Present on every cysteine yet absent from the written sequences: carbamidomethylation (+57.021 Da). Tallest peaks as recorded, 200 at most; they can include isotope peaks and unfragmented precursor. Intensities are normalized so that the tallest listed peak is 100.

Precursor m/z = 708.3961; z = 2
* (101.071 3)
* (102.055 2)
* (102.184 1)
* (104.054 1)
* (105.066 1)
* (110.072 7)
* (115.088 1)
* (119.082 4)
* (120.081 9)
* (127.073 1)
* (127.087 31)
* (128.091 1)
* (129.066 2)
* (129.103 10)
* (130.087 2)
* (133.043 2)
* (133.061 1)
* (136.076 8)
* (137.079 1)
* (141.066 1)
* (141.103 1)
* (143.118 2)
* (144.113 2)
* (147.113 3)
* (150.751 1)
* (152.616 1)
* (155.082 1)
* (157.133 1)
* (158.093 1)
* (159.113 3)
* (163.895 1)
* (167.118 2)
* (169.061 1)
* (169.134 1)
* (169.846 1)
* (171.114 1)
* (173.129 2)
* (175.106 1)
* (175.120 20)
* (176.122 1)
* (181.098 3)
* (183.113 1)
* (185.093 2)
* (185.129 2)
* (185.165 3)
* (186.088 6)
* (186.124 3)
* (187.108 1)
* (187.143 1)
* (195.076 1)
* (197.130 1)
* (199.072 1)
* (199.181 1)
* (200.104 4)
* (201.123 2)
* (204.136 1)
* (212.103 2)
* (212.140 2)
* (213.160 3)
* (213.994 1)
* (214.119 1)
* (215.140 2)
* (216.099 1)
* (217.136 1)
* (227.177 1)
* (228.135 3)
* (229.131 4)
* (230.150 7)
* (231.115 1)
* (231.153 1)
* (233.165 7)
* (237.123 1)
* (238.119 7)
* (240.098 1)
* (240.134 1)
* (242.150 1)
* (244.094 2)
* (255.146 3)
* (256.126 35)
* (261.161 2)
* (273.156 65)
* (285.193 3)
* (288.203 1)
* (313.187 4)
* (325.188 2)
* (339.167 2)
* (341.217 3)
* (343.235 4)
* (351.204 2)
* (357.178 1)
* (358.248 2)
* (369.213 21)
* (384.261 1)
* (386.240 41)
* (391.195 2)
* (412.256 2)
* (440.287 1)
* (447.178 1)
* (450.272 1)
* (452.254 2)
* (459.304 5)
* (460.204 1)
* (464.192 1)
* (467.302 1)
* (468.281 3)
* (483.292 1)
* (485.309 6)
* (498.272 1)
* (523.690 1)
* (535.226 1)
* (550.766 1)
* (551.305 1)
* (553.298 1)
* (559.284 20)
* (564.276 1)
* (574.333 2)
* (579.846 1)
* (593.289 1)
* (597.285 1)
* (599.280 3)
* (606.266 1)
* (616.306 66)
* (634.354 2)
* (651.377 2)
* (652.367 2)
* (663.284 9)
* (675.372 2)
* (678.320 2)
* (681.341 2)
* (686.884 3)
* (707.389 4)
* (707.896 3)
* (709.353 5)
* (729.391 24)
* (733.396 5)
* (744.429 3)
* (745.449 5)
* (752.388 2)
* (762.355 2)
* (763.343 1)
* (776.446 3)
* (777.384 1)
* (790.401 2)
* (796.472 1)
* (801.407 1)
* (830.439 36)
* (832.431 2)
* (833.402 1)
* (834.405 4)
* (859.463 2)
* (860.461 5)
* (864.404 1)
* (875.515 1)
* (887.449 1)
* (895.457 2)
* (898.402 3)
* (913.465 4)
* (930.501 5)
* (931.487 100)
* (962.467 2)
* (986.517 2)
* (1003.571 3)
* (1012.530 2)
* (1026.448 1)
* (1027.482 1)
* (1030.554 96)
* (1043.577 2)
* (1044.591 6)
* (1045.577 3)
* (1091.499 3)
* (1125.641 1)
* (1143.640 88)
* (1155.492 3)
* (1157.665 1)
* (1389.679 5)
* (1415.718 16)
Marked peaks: 127.09 [internal-GP-CO] | 128.09 [internal-GP-CO 13C] | 143.12 [internal-LG-CO] | 155.08 [internal-GP] | 158.09 [y1-NH3] | 171.11 [internal-LG] | 173.13 [internal-VT-CO] | 175.12 [y1] | 176.12 [y1 13C] | 183.11 [internal-VT-H2O] | 185.17 [internal-IV-CO] | 187.14 [internal-TL-CO] | 197.13 [internal-TL-H2O] | 201.12 [internal-VT] | 213.16 [internal-IV] | 215.14 [internal-TL] | 255.15 [b2-H2O] | 273.16 [b2] | 285.19 [internal-K[Carbamyl]I] | 358.25 [a3] | 369.21 [b3-NH3] | 384.26 [internal-K[Carbamyl]IV] | 386.24 [b3] | 391.20 [y3] | 467.30 [b4-H2O] | 468.28 [b4-NH3] | 485.31 [b4] | 559.28 [y5] | 599.28 [y6-NH3] | 616.31 [y6] | 729.39 [y7] | 830.44 [y8] | 931.49 [y9] | 1030.55 [y10] | 1143.64 [y11]
ID: TK[Carbamyl]IVTTLGPATDR - 90%
Modified residues: carbamylation on K2
Elemental formula: C60H106N18O21
Neutral mass: 1414.778 Da
Order not fixed by the main ion series: T1-K2, P9-A10, T11-D12

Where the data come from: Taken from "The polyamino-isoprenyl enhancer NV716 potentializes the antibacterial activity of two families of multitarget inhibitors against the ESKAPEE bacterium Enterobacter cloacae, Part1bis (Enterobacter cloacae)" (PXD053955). The analysed material came from Enterobacter cloacae. Sample details: strain: ATCC 23355; material: cell lysate; extract: streptavidin enrichment of click-labelled proteins. Peptides were produced with trypsin as the protease. The instrument was Q Exactive Plus. Note that fragments of known charge are reported as if singly charged.